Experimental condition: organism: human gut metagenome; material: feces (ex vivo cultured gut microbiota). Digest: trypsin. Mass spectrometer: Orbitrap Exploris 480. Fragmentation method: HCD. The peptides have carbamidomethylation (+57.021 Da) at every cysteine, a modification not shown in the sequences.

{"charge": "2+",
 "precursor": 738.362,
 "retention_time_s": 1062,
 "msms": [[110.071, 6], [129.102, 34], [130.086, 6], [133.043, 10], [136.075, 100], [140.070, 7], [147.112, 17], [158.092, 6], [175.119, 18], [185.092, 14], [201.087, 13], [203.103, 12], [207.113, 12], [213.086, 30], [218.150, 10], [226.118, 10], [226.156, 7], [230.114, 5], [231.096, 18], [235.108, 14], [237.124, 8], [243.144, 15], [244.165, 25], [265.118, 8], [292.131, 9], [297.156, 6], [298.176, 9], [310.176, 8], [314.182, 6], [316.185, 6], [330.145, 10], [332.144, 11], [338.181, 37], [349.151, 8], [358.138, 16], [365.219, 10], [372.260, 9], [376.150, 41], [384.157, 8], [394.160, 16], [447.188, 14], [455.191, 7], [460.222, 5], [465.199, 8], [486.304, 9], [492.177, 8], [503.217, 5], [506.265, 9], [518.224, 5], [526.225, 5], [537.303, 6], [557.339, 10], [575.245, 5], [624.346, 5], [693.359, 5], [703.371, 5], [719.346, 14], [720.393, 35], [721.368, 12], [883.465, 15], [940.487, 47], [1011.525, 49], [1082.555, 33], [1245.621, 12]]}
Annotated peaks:
y1: 147.112
y2: 244.165
y3: 372.260
y4: 486.304
y5: 557.339
y7: 883.465
y8: 940.487
y9: 1011.525
y9^2: 506.265
y10: 1082.555
y11: 1245.621
b2: 231.096
b3: 394.160
b4: 465.199
y1-H2O: 129.102
y1-NH3: 130.086
y2-H2O: 226.156
y6-NH3: 703.371
b2-H2O: 213.086
b3-H2O: 376.150
b4-H2O: 447.188
b5-H2O: 518.224
b6-H2O: 575.245
a2: 203.103
internal YA-CO: 207.113
internal YA: 235.108
internal TY-CO: 237.124
internal NK: 243.144
internal TY: 265.118
internal ANK: 314.182
internal YAN: 349.151
internal GYY: 384.157
internal AGYY: 455.191
imm Y: 136.075
Proposed peptide: ETYAAGYYANKPK
Confidence in the match: 0.99
Mods: none | Molecular formula: C68H98N16O21 | Monoisotopic mass: 1474.7092 Da | Matched intensity: 66% | Cleavages seen: 10 of 12 | Measured neutral mass: 1474.709 Da